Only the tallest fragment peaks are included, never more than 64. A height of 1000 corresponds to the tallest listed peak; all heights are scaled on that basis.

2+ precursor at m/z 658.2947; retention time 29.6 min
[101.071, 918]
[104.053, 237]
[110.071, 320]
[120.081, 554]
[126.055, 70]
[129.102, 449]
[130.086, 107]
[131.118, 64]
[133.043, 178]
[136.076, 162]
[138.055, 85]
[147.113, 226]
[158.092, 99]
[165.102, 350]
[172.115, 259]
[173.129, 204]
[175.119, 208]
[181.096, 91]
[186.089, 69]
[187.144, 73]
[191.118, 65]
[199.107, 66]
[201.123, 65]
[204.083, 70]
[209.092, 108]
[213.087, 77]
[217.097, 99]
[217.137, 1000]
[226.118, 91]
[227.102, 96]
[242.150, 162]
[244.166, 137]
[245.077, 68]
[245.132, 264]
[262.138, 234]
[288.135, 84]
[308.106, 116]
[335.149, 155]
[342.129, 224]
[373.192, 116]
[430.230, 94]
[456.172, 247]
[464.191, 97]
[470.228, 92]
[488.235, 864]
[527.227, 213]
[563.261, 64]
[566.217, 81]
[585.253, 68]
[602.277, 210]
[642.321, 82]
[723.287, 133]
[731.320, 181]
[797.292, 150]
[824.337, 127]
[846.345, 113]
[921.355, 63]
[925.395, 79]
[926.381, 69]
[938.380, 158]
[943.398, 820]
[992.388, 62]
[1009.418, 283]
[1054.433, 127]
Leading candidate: MLQPDENPEDK - 99%
Modified residues: none
Formula: C54H86N14O22S
Theoretical neutral mass: 1314.5762 Da
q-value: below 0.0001
Taxon: Ovis aries
Observed mass: 1314.575 Da
Stretches of unproven order: M1-L2, P8-E9
Fragment ions:
[101.071, 918] (imm Q)
[104.053, 237] (imm M)
[110.071, 320] (n/a)
[120.081, 554] (n/a)
[126.055, 70] (n/a)
[129.102, 449] (y1-18)
[130.086, 107] (y1-17)
[131.118, 64] (n/a)
[133.043, 178] (n/a)
[136.076, 162] (n/a)
[138.055, 85] (n/a)
[147.113, 226] (y1)
[158.092, 99] (n/a)
[165.102, 350] (n/a)
[172.115, 259] (n/a)
[173.129, 204] (n/a)
[175.119, 208] (n/a)
[181.096, 91] (n/a)
[186.089, 69] (n/a)
[187.144, 73] (n/a)
[191.118, 65] (n/a)
[199.107, 66] (internal-PE-28)
[201.123, 65] (n/a)
[204.083, 70] (n/a)
[209.092, 108] (internal-PE-18)
[213.087, 77] (internal-PD)
[217.097, 99] (n/a)
[217.137, 1000] (a2)
[226.118, 91] (internal-QP)
[227.102, 96] (internal-PE)
[242.150, 162] (internal-LQ)
[244.166, 137] (n/a)
[245.077, 68] (internal-DE)
[245.132, 264] (b2)
[262.138, 234] (y2)
[288.135, 84] (n/a)
[308.106, 116] (n/a)
[335.149, 155] (n/a)
[342.129, 224] (internal-PDE)
[373.192, 116] (b3)
[430.230, 94] (n/a)
[456.172, 247] (internal-PDEN)
[464.191, 97] (n/a)
[470.228, 92] (y4-18)
[488.235, 864] (y4)
[527.227, 213] (y9-18(2+))
[563.261, 64] (n/a)
[566.217, 81] (n/a)
[585.253, 68] (y5-17)
[602.277, 210] (y5)
[642.321, 82] (n/a)
[723.287, 133] (n/a)
[731.320, 181] (y6)
[797.292, 150] (n/a)
[824.337, 127] (n/a)
[846.345, 113] (y7)
[921.355, 63] (n/a)
[925.395, 79] (n/a)
[926.381, 69] (y8-17)
[938.380, 158] (n/a)
[943.398, 820] (y8)
[992.388, 62] (n/a)
[1009.418, 283] (n/a)
[1054.433, 127] (n/a)

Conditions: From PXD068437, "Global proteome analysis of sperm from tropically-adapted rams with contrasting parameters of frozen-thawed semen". Organism of origin: Ovis aries. Sample conditions: strain: hair sheep. The digest was prepared with trypsin. Source instrument: Q Exactive Plus.